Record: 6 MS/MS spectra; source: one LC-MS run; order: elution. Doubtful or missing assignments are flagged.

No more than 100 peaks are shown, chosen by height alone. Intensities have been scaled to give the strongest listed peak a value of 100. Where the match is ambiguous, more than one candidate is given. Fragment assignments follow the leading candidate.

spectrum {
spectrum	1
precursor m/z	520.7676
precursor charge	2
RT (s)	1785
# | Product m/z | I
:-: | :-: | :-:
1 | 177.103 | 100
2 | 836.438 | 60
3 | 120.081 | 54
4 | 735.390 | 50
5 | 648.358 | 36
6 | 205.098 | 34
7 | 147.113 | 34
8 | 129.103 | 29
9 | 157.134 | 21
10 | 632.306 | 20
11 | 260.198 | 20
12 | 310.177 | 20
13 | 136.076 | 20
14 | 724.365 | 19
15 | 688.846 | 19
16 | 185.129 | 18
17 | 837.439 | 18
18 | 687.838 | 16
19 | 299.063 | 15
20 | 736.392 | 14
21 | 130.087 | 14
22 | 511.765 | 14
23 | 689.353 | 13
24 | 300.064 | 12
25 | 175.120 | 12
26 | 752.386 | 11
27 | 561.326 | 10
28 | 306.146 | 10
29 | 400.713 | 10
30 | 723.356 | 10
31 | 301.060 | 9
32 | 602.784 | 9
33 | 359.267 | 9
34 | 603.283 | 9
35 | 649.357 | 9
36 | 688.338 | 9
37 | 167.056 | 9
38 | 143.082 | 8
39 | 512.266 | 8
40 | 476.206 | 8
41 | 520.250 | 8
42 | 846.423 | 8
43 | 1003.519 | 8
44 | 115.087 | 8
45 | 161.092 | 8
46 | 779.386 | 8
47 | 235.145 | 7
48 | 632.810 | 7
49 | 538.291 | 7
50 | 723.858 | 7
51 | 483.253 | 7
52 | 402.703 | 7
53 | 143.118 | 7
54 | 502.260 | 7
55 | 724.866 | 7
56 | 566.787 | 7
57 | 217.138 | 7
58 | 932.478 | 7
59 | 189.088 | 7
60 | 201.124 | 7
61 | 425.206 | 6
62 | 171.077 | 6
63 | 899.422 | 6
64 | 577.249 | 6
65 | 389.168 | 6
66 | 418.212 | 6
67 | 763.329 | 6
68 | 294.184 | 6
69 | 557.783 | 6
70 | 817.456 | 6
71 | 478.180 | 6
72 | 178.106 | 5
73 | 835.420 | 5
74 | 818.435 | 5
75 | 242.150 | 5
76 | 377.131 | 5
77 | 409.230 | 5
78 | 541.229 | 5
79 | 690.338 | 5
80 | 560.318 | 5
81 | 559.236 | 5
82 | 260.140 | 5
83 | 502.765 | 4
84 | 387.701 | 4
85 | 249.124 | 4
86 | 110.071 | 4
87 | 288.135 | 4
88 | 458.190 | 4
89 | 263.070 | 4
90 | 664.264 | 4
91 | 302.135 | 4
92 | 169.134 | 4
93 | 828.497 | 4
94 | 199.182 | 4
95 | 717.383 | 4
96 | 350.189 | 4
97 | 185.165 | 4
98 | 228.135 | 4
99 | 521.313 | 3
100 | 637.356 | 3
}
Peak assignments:
ion	m/z
y1+ +K	147.113
y2+ +I	260.198
y3+ +V	359.267
y5+ +SN[Deamidated]	561.326
y6+ +S	648.358
y7+ +S	735.390
y8+ +T	836.438
b2+ +GF	205.098
b3+ +T	306.146
y1-H2O+	129.103
y1-NH3+	130.087
y7-H2O+	717.383
y8-H2O+	818.435
y9-H2O++	483.253
b3-H2O+	288.135
b7-H2O+	664.264
b8-H2O+	763.329
a2+	177.103
prec-H2O++	511.765
int TS-CO	161.092
int TS-H2O	171.077
int TS	189.088
int FT	249.124
int SN[Deamidated]V	302.135
int SSSN[Deamidated]	377.131
int SSN[Deamidated]V	389.168
Imm-F	120.081
a2+ isotope	178.106
prec-H2O++ isotope	512.266
y6+ isotope	649.357
y7+ isotope	736.392
y8+ isotope	837.439
Potential peptides:
1. GFTSSSN[Deamidated]VIK (confidence 99%)
Precursor error: +2.0 ppm
Order not shown by the fragments: G1-F2, S6-N7

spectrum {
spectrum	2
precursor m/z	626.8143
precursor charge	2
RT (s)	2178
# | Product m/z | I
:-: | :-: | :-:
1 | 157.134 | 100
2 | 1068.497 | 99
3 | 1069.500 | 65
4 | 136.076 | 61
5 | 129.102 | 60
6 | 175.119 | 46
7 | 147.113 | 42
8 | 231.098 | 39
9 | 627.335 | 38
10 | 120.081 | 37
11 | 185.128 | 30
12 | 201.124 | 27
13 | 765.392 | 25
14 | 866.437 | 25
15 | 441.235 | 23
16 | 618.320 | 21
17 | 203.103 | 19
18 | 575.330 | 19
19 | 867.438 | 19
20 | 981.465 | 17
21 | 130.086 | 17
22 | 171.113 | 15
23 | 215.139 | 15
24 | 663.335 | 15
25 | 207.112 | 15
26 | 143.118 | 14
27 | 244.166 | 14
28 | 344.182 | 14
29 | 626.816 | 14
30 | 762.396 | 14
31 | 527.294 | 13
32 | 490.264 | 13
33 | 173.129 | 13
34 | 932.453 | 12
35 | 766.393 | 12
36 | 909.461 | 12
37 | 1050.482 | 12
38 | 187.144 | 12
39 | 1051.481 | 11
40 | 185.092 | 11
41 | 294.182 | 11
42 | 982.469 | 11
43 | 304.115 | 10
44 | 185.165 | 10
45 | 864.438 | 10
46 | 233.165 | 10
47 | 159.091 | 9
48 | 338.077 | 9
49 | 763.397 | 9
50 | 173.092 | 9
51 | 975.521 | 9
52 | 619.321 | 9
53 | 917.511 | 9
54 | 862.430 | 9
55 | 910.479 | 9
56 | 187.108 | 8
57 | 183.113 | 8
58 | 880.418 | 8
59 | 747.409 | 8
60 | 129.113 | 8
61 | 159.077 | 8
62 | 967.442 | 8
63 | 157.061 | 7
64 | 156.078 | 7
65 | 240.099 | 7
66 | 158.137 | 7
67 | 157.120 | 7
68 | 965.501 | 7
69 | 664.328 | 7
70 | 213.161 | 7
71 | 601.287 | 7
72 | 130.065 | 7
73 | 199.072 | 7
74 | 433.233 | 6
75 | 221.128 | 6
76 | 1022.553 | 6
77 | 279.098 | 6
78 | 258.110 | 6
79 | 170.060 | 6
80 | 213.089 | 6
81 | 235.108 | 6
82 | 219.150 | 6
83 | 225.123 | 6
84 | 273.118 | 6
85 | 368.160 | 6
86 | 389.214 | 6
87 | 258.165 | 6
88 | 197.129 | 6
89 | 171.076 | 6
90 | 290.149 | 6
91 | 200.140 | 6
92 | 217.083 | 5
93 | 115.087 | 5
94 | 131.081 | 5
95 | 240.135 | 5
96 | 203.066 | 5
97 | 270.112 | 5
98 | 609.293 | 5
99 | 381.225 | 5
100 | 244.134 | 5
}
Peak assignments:
ion	m/z
y1+ +R	175.119
y2+ +N[Deamidated]	290.149
y3+ +V	389.214
y4+ +T	490.264
y5+ +Q	618.320
y6+ +F	765.392
y7+ +T	866.437
y8+ +D	981.465
y9+ +S	1068.497
b2+ +AI	185.128
y2-NH3+	273.118
y5-NH3+	601.287
y9-H2O+	1050.482
a2+	157.134
a3+	244.166
prec++	626.816
int SDT	304.115
Imm-F	120.081
Imm-R	129.113
a2+ isotope	158.137
y5+ isotope	619.321
y6+ isotope	766.393
y7+ isotope	867.438
y8+ isotope	982.469
y9-H2O+ isotope	1051.481
y9+ isotope	1069.500
Potential peptides:
1. AISDTFQTVN[Deamidated]R (confidence 99%)
Precursor error: +3.6 ppm
Order not shown by the fragments: A1-I2

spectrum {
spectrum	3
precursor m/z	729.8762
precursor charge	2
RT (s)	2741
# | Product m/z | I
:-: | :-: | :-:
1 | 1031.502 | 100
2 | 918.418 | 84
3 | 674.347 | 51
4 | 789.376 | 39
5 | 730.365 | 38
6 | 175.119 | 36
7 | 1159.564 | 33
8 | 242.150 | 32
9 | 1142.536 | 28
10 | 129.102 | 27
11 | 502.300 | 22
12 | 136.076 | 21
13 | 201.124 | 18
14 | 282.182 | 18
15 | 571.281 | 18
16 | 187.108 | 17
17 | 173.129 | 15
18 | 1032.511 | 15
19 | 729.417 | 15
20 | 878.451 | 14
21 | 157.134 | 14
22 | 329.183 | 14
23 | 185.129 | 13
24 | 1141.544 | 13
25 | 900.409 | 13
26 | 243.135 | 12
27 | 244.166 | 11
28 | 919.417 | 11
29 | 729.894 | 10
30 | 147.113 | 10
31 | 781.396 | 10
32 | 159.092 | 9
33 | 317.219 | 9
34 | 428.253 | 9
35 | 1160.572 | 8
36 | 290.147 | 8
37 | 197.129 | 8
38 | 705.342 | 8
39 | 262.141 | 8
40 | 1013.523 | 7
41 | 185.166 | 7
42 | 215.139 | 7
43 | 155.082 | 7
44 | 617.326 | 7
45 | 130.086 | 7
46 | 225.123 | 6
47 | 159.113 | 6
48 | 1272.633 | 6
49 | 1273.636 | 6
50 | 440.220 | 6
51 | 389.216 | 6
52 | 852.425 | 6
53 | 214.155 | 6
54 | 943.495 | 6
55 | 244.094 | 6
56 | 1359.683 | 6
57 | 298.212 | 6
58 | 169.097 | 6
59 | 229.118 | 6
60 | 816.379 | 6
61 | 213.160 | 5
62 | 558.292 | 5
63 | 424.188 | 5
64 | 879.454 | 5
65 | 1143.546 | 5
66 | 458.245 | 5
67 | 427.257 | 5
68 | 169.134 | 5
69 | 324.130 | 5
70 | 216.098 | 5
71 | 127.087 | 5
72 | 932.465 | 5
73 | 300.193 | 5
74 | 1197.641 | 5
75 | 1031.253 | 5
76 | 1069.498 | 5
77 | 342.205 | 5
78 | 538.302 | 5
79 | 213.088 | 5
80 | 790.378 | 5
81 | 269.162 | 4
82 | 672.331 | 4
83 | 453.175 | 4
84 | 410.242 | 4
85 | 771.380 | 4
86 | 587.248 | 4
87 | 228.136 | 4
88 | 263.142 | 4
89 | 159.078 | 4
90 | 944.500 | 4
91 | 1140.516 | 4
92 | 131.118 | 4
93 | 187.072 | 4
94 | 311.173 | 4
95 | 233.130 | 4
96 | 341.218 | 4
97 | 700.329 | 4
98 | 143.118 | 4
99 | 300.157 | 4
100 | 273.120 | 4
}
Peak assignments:
ion	m/z
y1+ +R	175.119
y2+ +D	290.147
y3+ +V	389.216
y4+ +L	502.300
y5+ +N[Deamidated]	617.326
y6+ +G	674.347
y7+ +N[Deamidated]	789.376
y8+ +E	918.418
y9+ +L	1031.502
y10+ +Q	1159.564
y12+ +SI	1359.683
b2+ +VS	187.108
b3+ +I	300.193
b4+ +Q	428.253
y2-NH3+	273.120
y8-H2O+	900.409
y10-H2O+	1141.544
y10-NH3+	1142.536
y10-H2O++	571.281
b2-H2O+	169.097
b3-H2O+	282.182
b4-H2O+	410.242
a2+	159.113
int SI-CO	173.129
int LV-CO	185.166
int SI	201.124
int LV	213.160
int IQ-CO	214.155
int LE-CO	215.139
int LE-H2O	225.123
int N[Deamidated]L	229.118
int IQ	242.150
int LE	243.135
int SIQ-H2O	311.173
int SIQ	329.183
y7+ isotope	790.378
y8+ isotope	919.417
y9+ isotope	1032.511
y10-NH3+ isotope	1143.546
y10+ isotope	1160.572
Potential peptides:
1. VSIQLEN[Deamidated]GN[Deamidated]LVDR (confidence 99%)
Precursor error: +1.1 ppm
Order not shown by the fragments: none

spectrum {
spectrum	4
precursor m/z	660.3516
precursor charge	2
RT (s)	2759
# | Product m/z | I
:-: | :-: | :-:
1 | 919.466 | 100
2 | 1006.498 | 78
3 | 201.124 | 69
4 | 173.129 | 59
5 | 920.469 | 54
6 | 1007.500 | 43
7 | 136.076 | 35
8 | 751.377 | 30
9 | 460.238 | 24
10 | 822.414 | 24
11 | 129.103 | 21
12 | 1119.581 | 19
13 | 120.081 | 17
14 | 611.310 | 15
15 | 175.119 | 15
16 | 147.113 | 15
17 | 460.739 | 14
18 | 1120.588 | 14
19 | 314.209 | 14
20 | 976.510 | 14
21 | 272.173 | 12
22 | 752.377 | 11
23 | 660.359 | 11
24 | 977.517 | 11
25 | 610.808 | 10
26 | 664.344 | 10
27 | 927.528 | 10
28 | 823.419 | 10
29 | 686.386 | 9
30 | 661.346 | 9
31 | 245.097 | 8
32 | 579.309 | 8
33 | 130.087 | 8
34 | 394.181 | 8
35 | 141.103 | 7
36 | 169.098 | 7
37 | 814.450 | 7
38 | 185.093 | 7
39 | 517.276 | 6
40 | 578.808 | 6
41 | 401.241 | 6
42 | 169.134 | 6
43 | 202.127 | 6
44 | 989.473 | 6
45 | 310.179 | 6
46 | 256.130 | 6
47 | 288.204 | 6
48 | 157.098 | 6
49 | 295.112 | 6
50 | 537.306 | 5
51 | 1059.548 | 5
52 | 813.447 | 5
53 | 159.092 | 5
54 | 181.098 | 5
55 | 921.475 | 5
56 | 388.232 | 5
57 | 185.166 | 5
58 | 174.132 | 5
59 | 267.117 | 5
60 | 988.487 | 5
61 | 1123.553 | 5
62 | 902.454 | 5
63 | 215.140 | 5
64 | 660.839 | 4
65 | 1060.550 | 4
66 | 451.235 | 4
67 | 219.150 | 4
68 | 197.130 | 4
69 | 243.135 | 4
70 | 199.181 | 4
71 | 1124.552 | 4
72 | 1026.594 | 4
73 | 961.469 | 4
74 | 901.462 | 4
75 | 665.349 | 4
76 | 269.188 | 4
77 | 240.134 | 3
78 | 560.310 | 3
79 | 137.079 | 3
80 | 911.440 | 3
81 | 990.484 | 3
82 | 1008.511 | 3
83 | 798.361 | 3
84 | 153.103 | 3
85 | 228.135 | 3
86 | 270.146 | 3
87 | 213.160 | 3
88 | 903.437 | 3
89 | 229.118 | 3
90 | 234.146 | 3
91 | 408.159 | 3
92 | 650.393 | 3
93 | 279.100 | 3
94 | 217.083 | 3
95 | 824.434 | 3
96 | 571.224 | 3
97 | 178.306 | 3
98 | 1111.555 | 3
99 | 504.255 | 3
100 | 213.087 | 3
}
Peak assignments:
ion	m/z
y1+ +R	175.119
y3+ +NV	388.232
y4+ +E	517.276
y5+ +F	664.344
y6+ +S	751.377
y7+ +A	822.414
y8+ +P	919.466
y8++	460.238
y9+ +S	1006.498
y10+ +I	1119.581
b2+ +SL	201.124
b3+ +I	314.209
b4+ +S	401.241
y8-H2O+	901.462
y8-H2O++	451.235
y9-H2O+	988.487
y9-NH3+	989.473
a2+	173.129
prec++	660.359
int PA-CO	141.103
int SP-CO	157.098
int PA	169.098
int SP	185.093
int SPA	256.130
Imm-F	120.081
a2+ isotope	174.132
b2+ isotope	202.127
y8++ isotope	460.739
y5+ isotope	665.349
y6+ isotope	752.377
y7+ isotope	823.419
y8+ isotope	920.469
y8+ 2nd isotope	921.475
y9-NH3+ isotope	990.484
y9+ isotope	1007.500
y9+ 2nd isotope	1008.511
y10+ isotope	1120.588
Potential peptides:
1. SLISPASFENVR (confidence 99%)
Precursor error: +0.4 ppm
Order not shown by the fragments: S1-L2, N10-V11

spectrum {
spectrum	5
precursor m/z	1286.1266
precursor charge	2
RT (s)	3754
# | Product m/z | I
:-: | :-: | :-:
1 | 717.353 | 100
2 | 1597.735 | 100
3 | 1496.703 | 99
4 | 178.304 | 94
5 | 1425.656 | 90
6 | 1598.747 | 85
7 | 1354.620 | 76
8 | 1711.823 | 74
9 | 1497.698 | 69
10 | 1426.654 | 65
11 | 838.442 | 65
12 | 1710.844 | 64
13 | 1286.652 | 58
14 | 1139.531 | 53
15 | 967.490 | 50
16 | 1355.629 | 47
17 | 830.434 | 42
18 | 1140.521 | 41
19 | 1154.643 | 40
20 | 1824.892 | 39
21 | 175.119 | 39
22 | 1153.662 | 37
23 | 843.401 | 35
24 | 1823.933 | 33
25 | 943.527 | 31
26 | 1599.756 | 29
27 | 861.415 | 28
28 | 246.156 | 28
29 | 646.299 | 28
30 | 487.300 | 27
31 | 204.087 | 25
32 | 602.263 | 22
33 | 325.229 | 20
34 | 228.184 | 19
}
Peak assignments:
ion	m/z
y1+ +R	175.119
y2+ +A	246.156
y5+ +GIA	487.300
y8+ +SYT	838.442
y9+ +E	967.490
y11+ +GN[Deamidated]	1139.531
y13+ +SQ	1354.620
y14+ +A	1425.656
y15+ +A	1496.703
y16+ +T	1597.735
y17+ +L	1710.844
y18+ +L	1823.933
b9+	861.415
b7-H2O+	602.263
b9-H2O+	843.401
y13+ isotope	1355.629
y14+ isotope	1426.654
y15+ isotope	1497.698
y16+ isotope	1598.747
y16+ 2nd isotope	1599.756
Potential peptides:
1. SVGSSMAQLLTAASQGN[Deamidated]ESYTGIAAR (confidence 90%)
Precursor error: +4.0 ppm
Order not shown by the fragments: S1-Q8, S14-Q15, G16-N17, S19-T21, G22-A24

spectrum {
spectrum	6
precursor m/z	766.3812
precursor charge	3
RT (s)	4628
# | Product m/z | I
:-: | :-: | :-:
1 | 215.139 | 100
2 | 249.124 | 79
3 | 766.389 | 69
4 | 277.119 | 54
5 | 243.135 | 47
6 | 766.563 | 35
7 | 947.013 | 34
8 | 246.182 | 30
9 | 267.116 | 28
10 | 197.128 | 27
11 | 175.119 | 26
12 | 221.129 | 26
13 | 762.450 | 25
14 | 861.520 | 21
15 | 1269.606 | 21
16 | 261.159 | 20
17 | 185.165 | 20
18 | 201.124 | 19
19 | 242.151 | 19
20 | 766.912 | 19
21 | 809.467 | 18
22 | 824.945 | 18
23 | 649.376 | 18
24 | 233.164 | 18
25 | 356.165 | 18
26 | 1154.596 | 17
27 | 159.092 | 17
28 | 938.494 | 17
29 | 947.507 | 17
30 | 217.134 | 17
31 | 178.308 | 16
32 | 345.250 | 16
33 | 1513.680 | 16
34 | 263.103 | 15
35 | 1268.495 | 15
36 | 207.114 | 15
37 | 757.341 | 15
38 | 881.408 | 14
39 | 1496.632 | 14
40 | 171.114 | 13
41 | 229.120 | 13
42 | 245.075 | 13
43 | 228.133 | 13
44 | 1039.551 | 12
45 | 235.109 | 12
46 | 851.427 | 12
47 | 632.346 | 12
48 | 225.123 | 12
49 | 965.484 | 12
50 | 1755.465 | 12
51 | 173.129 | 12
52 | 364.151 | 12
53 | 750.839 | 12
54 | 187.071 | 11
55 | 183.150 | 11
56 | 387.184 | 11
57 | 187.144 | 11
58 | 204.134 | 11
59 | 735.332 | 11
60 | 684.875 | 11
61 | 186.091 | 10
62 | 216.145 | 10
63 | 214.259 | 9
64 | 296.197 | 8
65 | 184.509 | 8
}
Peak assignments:
ion	m/z
y2+ +VK	246.182
y3+ +V	345.250
y3++	173.129
y7+	809.467
y9+ +TE	1039.551
y10+ +D	1154.596
b2+ +EI	243.135
b2-H2O+	225.123
a2+	215.139
prec+++	766.389
a2+ isotope	216.145
Potential peptides:
1. EIIYKFYEGDTENNHVVVK (confidence 75%)
2. something unlisted (confidence 25%)

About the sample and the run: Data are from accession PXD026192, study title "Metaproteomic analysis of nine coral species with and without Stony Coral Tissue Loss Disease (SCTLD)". Sample conditions: organism: Pseudodiploria clivosa; material: coral nubbin (tissue with skeleton). Protein digestion was performed with trypsin. For these measurements the instrument was Orbitrap Fusion Lumos.